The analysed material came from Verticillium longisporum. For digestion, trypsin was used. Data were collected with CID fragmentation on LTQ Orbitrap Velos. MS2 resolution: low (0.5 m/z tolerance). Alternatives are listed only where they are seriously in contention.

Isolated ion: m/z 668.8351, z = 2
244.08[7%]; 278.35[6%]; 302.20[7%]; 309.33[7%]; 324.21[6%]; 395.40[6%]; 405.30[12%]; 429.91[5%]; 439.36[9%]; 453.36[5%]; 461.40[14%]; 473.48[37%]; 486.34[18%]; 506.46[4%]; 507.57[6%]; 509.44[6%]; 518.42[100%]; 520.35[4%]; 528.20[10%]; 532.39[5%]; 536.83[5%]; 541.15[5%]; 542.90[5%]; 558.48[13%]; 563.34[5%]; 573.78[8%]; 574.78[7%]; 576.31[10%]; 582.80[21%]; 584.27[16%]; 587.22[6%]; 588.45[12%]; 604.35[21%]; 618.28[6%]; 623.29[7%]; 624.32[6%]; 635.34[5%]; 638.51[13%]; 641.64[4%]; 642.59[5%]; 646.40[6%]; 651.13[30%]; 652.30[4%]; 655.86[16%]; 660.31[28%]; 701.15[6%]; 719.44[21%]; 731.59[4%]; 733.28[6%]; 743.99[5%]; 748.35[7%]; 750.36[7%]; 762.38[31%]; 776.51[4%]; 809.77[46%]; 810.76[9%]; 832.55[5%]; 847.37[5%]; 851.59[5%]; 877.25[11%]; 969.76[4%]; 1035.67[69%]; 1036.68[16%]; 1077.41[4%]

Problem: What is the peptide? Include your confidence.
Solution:
* TAEPEPPEPELK - 99%

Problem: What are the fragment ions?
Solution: {"302.20": "b3", "405.30": "y7++", "486.34": "y4", "518.42": "y9++", "528.20": "b5", "582.80": "y10++", "809.77": "y7", "810.76": "y7 13C", "851.59": "b8", "1035.67": "y9", "1036.68": "y9 13C", "1077.41": "b10"}

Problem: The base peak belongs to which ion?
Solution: Peak at m/z 518.42, assigned y9++: the last 9 residues (PEPPEPELK), charge 2+.